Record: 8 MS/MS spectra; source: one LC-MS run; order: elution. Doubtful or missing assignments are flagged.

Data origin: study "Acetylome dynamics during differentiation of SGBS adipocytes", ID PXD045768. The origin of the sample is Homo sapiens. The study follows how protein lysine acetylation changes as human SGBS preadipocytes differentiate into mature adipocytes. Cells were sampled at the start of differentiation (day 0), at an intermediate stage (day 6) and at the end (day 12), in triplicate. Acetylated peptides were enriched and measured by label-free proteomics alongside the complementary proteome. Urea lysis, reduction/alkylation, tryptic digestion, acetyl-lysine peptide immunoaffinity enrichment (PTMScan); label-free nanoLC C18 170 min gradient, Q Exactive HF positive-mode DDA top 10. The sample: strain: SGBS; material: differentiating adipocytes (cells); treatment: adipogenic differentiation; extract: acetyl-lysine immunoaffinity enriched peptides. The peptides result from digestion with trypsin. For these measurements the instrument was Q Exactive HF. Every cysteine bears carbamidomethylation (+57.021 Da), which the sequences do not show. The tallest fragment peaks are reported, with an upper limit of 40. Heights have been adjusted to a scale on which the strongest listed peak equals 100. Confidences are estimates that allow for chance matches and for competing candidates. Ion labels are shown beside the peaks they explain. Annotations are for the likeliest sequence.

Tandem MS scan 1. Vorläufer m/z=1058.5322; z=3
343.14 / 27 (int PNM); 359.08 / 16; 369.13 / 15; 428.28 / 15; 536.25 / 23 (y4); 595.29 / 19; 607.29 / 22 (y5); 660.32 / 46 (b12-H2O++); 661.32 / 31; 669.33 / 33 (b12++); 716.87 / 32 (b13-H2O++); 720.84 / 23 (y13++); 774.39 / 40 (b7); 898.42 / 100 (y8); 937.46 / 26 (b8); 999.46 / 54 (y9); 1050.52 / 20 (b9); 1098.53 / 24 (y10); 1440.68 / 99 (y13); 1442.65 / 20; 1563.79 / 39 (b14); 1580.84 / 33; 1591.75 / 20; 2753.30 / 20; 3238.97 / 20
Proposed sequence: ALSDHHIYLEGTLLK(ac)PNMVTPGHACTQK - 90%

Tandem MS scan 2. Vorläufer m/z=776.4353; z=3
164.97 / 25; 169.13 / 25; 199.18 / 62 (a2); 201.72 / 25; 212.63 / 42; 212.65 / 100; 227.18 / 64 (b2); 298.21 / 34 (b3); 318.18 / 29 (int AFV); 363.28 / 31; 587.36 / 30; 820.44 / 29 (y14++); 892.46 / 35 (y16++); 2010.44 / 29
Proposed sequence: IIAFVGSPVEDNEK(ac)DLVKLAK - 30% or IIAFVGSPVEDNEKDLVK(ac)LAK - 25%
Same sequence; the site is what is uncertain.

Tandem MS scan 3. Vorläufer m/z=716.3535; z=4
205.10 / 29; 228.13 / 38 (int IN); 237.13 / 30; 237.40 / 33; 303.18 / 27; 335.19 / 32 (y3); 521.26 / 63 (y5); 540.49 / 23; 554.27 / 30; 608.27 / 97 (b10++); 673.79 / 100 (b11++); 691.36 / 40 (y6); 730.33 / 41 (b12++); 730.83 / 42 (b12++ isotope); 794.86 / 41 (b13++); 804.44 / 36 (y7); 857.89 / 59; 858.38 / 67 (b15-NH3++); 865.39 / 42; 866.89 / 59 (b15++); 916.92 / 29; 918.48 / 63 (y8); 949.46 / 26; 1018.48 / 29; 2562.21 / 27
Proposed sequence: TREGNDLYHEMIESGVINLK(ac)DATSK - 90%

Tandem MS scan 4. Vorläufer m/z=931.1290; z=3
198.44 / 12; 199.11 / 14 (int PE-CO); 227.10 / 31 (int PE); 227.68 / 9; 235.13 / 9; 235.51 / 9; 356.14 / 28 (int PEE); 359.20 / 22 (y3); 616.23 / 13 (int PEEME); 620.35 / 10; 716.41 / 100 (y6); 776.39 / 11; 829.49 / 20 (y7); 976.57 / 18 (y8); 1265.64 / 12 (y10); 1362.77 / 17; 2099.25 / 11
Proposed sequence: AVPEEMELAKEEK(ac)CEFLPFLSPR - 30% or AVPEEMELAK(ac)EEKCEFLPFLSPR - 25%
Same sequence; the site is what is uncertain.

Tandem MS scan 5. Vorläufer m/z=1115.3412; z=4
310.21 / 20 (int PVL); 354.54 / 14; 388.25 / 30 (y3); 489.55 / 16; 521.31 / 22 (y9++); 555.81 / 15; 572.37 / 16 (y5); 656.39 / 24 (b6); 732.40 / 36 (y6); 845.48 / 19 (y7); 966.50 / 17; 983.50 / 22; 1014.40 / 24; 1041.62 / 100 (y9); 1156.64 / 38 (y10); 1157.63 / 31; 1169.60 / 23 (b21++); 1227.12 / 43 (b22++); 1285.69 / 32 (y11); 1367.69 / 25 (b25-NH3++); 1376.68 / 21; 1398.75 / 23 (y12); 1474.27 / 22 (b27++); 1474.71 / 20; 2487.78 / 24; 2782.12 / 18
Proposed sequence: SKDIVLVAYSALGSHREEPWVDPNSPVLLEDPVLCALAK(ac)K - 90%

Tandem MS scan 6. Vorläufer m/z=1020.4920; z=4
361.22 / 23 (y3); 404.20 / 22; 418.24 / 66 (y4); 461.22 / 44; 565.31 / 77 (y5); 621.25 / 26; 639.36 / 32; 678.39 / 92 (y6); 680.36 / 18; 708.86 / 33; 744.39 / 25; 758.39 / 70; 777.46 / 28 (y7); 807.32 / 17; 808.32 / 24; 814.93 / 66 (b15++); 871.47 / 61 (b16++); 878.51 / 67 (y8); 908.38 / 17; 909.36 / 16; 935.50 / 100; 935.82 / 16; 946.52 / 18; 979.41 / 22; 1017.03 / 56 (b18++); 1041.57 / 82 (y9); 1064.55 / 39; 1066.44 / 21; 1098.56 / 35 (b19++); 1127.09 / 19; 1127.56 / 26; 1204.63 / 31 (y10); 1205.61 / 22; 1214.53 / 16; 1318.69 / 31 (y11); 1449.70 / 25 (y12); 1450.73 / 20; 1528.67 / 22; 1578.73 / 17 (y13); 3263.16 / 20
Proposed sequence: AK(ac)NPWPNVDAHSGVLLQYYGM(ox)TEMNYYTVLFGVSR - 65% or AK(ac)NPWPNVDAHSGVLLQYYGMTEM(ox)NYYTVLFGVSR - 20%
Same sequence; the site is what is uncertain.
Likely interfering peptide: TAFQEALDAAGDKLVVVDFSATWCGPCK, charge 3, m/z 1019.49; its peaks: y3 404.20, y4 461.22, y5 621.25, y7 908.38, y9 1066.44

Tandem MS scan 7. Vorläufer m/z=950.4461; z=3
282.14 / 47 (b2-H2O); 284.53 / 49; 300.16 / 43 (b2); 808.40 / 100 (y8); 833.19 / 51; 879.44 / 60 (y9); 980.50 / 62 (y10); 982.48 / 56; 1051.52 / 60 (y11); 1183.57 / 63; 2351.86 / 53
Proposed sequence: EK(ac)LCYVALDFEQEMATAASSSSLEK - 55% or (ac)-EKLCYVALDFEQEMATAASSSSLEK - 5%
Same sequence; the site is what is uncertain.

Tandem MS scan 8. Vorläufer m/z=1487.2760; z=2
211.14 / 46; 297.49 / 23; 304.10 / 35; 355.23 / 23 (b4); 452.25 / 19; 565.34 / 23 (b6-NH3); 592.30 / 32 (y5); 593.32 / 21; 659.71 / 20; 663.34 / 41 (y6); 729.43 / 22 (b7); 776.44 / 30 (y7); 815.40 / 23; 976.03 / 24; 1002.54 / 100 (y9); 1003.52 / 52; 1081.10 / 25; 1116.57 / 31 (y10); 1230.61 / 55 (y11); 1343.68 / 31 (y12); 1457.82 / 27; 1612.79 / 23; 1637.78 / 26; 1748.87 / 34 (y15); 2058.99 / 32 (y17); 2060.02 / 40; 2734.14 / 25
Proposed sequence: LGLALNFSVFYYEILNNPELACTLAK - 90%